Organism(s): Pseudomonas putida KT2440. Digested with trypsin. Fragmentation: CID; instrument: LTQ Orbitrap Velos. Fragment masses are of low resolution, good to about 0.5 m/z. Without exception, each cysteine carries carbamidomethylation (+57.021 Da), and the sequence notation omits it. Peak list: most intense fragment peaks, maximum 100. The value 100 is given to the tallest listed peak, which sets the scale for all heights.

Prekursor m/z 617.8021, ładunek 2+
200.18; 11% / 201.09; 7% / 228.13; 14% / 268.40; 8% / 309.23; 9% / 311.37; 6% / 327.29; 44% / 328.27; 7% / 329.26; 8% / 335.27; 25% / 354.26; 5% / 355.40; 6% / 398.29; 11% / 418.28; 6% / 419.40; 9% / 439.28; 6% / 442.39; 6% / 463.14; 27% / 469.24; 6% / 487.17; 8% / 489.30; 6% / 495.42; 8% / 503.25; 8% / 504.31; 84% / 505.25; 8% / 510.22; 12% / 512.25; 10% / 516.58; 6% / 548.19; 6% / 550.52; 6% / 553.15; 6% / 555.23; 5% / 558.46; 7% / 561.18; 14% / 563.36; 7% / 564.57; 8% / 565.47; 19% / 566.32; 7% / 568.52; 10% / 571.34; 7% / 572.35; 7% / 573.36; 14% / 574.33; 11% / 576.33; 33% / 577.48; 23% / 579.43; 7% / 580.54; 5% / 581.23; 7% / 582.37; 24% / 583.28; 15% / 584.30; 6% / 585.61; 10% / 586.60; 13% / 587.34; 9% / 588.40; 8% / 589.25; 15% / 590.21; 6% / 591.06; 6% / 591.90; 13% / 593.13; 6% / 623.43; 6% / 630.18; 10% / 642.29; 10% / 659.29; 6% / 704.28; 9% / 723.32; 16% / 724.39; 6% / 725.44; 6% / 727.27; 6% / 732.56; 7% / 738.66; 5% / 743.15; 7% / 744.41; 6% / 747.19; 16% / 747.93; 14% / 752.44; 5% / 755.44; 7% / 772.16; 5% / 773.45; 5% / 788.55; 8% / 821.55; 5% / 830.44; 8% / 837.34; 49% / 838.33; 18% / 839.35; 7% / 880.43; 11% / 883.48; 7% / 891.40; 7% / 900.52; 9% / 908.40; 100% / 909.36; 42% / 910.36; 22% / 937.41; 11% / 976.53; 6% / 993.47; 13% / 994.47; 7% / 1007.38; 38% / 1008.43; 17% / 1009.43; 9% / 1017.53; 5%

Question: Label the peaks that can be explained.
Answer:
* 335.27 = y2 +CR
* 463.14 = y3 +Q
* 576.33 = y4 +L
* 723.32 = y5 +M(+15.99)
* 837.34 = y6 +N
* 419.40 = y6(2+)
* 908.40 = y7 +A
* 1007.38 = y8 +V
* 504.31 = y8(2+)
* 228.13 = b2 +NL
* 327.29 = b3 +V
* 398.29 = b4 +A
* 512.25 = b5 +N
* 659.29 = b6 +M(+15.99)
* 900.52 = b8 +LQ
* 891.40 = y7-17
* 309.23 = b3-18
* 642.29 = b6-17
* 755.44 = b7-17
* 883.48 = b8-17
* 200.18 = a2
* 744.41 = a7
* 724.39 = y5+i
* 838.33 = y6+i
* 909.36 = y7+i
* 1008.43 = y8+i

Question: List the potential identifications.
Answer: NLVANM(+15.99)LQCR (99%)